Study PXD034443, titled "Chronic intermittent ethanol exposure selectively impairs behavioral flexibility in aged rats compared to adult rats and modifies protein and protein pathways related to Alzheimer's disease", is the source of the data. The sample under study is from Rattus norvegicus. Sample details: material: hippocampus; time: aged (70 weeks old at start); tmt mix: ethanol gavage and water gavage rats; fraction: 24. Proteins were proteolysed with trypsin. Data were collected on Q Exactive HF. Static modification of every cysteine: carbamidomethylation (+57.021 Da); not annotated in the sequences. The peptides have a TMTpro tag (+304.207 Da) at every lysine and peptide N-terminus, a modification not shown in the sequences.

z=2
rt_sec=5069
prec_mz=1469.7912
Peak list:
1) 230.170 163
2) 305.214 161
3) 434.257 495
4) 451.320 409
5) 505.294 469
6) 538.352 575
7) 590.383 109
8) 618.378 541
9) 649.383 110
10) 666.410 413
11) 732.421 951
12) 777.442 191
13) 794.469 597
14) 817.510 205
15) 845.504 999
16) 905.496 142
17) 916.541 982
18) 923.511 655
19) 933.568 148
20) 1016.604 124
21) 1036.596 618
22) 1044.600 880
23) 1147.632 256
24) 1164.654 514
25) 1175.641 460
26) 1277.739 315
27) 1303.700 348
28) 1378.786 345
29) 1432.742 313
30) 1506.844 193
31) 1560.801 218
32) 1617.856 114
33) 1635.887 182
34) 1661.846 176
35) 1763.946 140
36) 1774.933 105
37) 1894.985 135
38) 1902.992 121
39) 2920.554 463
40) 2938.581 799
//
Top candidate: EALNLAQMQEQTLQLEQQSK
Confidence in the match: very strong
Molecular formula: C113[13C]14H214N30[15N]4O42S; Calculated mass: 2937.5727 Da; Backbone bonds with an ion: 19 of 19; From protein: ATPase family AAA domain-containing protein 3A (Atad3a, Q3KRE0)
Peak labels:
305.214 → tag ion
434.257 → b1
451.320 → y1
505.294 → b2
538.352 → y2
590.383 → a3
618.378 → b3
649.383 → y3-NH3
666.410 → y3
732.421 → b4
777.442 → y4-NH3
794.469 → y4
817.510 → a5
845.504 → b5
905.496 → y5-H2O
916.541 → b6
923.511 → y5
1016.604 → a7
1036.596 → y6
1044.600 → b7
1147.632 → y7-NH3
1164.654 → y7
1175.641 → b8
1277.739 → y8
1303.700 → b9
1378.786 → y9
1432.742 → b10
1506.844 → y10
1560.801 → b11
1635.887 → y11
1661.846 → b12
1763.946 → y12
1774.933 → b13
1894.985 → y13
1902.992 → b14
2938.581 → parent